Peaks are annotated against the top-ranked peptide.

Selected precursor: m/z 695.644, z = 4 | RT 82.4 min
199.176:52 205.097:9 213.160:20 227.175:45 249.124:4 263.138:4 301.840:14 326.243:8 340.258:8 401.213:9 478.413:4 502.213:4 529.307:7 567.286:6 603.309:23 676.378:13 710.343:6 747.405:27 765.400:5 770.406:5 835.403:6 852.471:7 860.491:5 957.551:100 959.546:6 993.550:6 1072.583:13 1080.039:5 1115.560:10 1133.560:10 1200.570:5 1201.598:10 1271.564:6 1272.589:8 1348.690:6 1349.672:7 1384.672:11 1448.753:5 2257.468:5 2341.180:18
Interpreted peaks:
ion	m/z
y3 +PER	401.213
y4 +K	529.307
y5 +F	676.378
y6 +A	747.405
y7 +L	860.491
y8 +P	957.551
y9 +D	1072.583
y10 +E	1201.598
y11 +F	1348.690
b2 +LI	227.175
b3 +I	340.258
IV internal	213.160
IIV internal	326.243
Sequence: LIIVLAGVNRDPAVFEDPLAFKPER
Match confidence: 90%
Other candidates: none
PTMs: none | Theoretical neutral mass: 2778.5432 Da | Share of listed intensity explained: 52% | Backbone bonds with an ion: 11 of 24 | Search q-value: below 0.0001 | Organism: Sordaria macrospora | Neutral mass: 2778.547 Da | Stretches of unproven order: V4-V14, P23-R25

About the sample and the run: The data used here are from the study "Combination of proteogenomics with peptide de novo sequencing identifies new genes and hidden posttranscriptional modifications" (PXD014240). Species: Sordaria macrospora. Sample details: strain: R19027 (wild type); genotype: wild type; genome: PRJNA391581; material: mycelium; time: 7 days; medium: BMM liquid medium; method: trypsin digestion, pH 8. enzyme=trypsin.